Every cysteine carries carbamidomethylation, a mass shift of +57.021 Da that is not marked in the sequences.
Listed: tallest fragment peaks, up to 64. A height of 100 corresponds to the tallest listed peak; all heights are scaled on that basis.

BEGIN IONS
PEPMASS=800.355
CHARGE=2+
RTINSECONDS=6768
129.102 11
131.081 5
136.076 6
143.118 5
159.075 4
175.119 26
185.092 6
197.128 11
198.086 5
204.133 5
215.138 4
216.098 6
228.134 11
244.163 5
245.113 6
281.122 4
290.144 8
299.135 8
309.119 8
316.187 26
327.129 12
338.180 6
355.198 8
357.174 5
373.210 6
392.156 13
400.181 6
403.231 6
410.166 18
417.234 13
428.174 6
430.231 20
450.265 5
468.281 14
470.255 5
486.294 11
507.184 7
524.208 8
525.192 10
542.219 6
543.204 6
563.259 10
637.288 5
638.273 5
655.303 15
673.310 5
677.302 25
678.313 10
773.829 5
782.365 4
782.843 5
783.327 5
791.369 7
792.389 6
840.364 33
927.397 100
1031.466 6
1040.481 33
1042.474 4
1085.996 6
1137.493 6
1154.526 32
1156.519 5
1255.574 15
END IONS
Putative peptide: EGGTTNLSYNCLDR
Conf.: 99%
Modified residues: only the fixed ones | Theoretical neutral mass: 1598.6995 Da | Share of listed intensity explained: 55% | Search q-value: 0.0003 | Observed mass: 1598.695 Da | Termini: one end was not made by the enzyme
What each peak is: [(927.40, "y7"), (1040.48, "y8"), (840.36, "y6"), (1154.53, "y9"), (175.12, "y1"), (677.30, "y5"), (430.23, "internal-TTNL"), (655.30, "b7-H2O"), (1255.57, "y10"), (327.13, "b4-H2O"), (228.13, "internal-NL"), (563.26, "y4"), (290.14, "y2"), (543.20, "b6-NH3"), (428.17, "b5-H2O"), (216.10, "a3"), (136.08, "imm. Y"), (1137.49, "y9-NH3"), (542.22, "b6-H2O"), (403.23, "y3"), (673.31, "b7"), (159.08, "a2")]

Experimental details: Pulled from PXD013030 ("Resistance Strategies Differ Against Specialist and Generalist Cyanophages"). Sample details: organism: Synechococcus; treatment: cyanophage infection. The sample was digested using trypsin. Instrument used: Q Exactive. Fragmentation used: HCD.